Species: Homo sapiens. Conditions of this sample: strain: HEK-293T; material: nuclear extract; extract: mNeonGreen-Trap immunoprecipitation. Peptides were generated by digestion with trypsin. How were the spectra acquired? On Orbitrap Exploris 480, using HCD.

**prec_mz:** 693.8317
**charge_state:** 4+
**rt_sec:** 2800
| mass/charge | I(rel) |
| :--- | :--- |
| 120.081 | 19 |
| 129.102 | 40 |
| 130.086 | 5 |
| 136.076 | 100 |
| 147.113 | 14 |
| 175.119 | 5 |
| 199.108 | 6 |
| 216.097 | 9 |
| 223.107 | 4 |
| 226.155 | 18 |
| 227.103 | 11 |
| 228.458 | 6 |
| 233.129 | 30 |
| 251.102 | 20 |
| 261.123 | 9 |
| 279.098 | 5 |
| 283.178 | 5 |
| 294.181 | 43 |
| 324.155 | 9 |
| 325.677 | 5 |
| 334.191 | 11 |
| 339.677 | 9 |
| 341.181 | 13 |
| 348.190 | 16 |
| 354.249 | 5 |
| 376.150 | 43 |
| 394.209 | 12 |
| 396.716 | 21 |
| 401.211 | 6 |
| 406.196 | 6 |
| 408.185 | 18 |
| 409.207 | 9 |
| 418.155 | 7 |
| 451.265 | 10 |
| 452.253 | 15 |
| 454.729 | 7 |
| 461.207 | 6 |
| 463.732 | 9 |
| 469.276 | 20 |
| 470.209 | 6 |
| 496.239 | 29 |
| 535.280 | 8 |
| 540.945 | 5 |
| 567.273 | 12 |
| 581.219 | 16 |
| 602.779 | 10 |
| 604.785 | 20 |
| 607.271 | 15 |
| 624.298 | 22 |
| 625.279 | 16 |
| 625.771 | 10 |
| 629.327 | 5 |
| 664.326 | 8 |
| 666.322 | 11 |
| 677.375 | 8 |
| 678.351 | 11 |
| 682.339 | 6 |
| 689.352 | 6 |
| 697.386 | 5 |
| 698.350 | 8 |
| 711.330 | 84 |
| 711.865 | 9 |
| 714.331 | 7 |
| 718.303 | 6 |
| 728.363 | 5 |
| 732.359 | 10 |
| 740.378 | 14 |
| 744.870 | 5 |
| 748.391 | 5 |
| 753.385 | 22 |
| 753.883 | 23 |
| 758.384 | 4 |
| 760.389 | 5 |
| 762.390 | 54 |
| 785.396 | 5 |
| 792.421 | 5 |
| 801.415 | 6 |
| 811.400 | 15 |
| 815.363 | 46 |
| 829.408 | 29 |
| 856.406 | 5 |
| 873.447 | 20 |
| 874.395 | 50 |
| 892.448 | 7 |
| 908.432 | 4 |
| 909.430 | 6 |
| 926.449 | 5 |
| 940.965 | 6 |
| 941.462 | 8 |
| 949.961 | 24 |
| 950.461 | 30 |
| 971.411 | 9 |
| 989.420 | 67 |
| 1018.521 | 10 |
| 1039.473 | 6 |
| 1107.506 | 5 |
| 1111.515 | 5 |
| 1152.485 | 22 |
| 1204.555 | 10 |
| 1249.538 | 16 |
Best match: KPKDPEPPEKEFTPYDYSQSDFK (confidence 99%)
Precursor mass error: +0.4 ppm | Intensity explained: 72% | Backbone bonds with an ion: 17 of 22 | From protein: Exosome complex component 10 (EXOSC10, Q01780) | Location: 804-826 | Species: Homo sapiens
Matched peaks: 120.081: imm(F) | 129.102: y1-H2O+ | 130.086: y1-NH3+ | 136.076: imm(Y) | 147.113: y1+ | 199.108: TP internal | 216.097: SQ internal | 223.107: YS-CO internal | 226.155: b2+ | 227.103: PE internal | 233.129: PY-CO internal | 251.102: YS internal | 261.123: PY internal | 279.098: YD internal | 294.181: y2+ | 324.155: PEP internal | 339.677: b6-NH3++ | 341.181: PKD internal | 348.190: b6++ | 354.249: b3+ | 376.150: PYD internal | 396.716: b7++ | 409.207: y3+ | 418.155: SQSD internal | 451.265: b4-H2O+ | 452.253: b4-NH3+ | 469.276: b4+ | 496.239: y4+ | 540.945: b14+++ | 567.273: PKDPE internal | 607.271: y5-NH3+ | 624.298: y5+ | 629.327: b11-H2O++ | 664.326: PKDPEP internal | 678.351: b6-NH3+ | 711.330: y6+ | 711.865: b12++ | 728.363: PPEKEF internal | 732.359: PEKEFT internal | 753.385: b13-H2O++ | 753.883: b13-NH3++ | 762.390: b13++ | 792.421: b7+ | 874.395: y7+ | 892.448: b15++ | 940.965: b16-H2O++ | 941.462: b16-H2O++ 13C | 949.961: b16++ | 950.461: b16++ 13C | 971.411: y8-H2O+ | 989.420: y8+ | 1018.521: b9+ | 1039.473: y17++ | 1152.485: y9+ | 1249.538: y10+
Another precursor seems to contribute: GEGAGPPPPLPPAQPGAEGGGDR (3+), giving 175.119: y1+ | 461.207: y5+ | 815.363: y9+ | 873.447: b10+ | 1111.515: y12+